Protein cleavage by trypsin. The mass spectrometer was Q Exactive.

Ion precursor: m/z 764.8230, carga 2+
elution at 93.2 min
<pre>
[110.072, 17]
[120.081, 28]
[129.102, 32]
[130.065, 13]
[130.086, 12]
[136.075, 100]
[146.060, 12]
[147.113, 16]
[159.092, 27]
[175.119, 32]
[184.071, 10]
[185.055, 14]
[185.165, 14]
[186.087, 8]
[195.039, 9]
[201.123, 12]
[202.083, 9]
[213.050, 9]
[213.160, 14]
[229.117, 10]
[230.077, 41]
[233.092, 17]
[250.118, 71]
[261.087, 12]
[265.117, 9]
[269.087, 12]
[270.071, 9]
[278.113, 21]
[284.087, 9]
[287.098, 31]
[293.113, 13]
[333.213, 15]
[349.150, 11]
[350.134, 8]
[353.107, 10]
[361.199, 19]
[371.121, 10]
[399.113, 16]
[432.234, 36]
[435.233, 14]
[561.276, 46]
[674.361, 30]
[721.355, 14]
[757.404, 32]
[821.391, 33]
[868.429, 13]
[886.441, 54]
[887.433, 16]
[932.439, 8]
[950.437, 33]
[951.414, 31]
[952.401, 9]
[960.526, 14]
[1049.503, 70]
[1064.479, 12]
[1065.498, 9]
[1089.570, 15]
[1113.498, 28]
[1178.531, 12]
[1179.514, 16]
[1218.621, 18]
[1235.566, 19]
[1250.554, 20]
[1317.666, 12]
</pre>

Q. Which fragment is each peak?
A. y1 = 175.119; y2 = 361.199; y3 = 432.234; y4 = 561.276; y5 = 674.361; y6 = 821.391; y7 = 950.437; y8 = 1113.498; b2 = 230.077; b3 = 287.098; y7-CH4SO = 886.441; y8-CH4SO = 1049.503; y10-CH4SO = 1235.566; b2-NH3 = 213.050; b3-H2O = 269.087; b3-NH3 = 270.071; b4-NH3 = 399.113; a2 = 202.083; int(GEY) = 350.134; immonium Y = 136.075; immonium W = 159.092

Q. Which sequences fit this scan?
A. DNGEYEM(+15.99)IEAWR 0.99

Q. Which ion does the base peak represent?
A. For m/z 136.075, the assignment is immonium Y: the immonium ion of tyrosine.

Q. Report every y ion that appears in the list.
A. y1, y2, y3, y4, y5, y6, y7 and y8.

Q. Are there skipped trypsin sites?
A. Missed cleavages: none.